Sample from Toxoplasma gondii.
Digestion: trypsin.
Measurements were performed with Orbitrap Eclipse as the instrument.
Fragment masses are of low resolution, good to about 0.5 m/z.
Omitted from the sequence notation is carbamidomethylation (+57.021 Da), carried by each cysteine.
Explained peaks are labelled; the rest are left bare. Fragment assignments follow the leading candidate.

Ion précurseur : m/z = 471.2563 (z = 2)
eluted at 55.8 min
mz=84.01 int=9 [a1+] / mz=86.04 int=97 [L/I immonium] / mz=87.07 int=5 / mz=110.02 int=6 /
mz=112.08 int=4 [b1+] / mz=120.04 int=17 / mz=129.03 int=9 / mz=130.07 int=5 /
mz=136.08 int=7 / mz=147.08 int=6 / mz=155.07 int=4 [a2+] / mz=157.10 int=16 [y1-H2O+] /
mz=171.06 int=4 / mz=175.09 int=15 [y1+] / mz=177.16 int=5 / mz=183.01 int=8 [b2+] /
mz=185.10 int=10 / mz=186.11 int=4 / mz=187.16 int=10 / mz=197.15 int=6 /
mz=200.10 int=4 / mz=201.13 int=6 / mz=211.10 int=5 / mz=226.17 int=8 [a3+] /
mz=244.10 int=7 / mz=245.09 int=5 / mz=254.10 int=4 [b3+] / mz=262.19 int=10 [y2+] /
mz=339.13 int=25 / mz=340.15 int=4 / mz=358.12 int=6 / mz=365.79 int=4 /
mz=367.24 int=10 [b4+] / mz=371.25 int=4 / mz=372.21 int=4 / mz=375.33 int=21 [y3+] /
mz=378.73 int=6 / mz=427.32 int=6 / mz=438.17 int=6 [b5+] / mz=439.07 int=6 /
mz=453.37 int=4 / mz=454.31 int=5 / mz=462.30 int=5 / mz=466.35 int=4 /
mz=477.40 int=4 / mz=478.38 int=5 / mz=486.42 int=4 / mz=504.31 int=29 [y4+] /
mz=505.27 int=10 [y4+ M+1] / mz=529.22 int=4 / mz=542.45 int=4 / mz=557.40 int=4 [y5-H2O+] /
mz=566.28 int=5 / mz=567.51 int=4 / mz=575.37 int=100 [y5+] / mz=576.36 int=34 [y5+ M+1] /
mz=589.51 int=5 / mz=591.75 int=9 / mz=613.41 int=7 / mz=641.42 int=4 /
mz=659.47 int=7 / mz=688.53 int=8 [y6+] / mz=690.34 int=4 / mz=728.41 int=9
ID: [Gln->pyro-Glu]-QAAIAELSR
ID confidence: secure
Other possibilities: -
Monoisotopic mass: 940.4978 Da; Matched intensity: 59%; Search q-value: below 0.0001; Source protein: Uncharacterized protein (TGME49_214880, S8GDJ8); Protein's organism: Toxoplasma gondii; Order not shown by the fragments: none